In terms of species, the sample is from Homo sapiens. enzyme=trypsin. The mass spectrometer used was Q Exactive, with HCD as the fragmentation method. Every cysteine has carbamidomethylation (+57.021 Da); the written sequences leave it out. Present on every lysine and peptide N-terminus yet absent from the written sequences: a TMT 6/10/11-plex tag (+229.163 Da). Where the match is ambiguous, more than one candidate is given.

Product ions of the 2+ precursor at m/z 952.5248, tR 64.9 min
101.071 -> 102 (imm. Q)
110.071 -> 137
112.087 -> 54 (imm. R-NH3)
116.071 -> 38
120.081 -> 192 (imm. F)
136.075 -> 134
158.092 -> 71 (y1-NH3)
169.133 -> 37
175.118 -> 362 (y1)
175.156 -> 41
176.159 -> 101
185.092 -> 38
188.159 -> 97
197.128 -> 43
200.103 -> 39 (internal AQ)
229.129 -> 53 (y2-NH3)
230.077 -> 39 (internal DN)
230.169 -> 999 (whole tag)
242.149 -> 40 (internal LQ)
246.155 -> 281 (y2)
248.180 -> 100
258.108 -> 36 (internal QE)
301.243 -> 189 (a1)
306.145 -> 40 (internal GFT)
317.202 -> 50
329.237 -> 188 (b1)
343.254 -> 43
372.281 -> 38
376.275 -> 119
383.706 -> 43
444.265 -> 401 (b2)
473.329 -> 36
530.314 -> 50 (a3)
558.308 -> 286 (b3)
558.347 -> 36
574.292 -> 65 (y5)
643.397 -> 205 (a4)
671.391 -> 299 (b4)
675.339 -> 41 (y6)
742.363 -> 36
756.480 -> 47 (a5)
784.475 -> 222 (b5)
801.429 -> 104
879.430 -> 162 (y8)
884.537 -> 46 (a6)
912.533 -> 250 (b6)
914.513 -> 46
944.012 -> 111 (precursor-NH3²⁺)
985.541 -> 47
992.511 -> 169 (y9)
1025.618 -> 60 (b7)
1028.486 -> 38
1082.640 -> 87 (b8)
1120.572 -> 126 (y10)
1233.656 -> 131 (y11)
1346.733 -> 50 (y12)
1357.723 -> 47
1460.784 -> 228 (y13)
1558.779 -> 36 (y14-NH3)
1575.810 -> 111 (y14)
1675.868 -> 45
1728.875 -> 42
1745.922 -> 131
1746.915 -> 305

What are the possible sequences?
VDNLLQLGFTAQEAR
Reliability: 99%
Competing matches: none

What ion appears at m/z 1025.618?
m/z 1025.618 is identified as b7, representing the first 7 residues (VDNLLQL), charge 1+.

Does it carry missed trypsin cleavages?
There are none.

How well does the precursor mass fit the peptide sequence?
Calculated m/z: 952.5256; error: -0.8 ppm.

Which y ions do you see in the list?
y1, y2, y5, y6, y8, y9, y10, y11, y12, y13 and y14.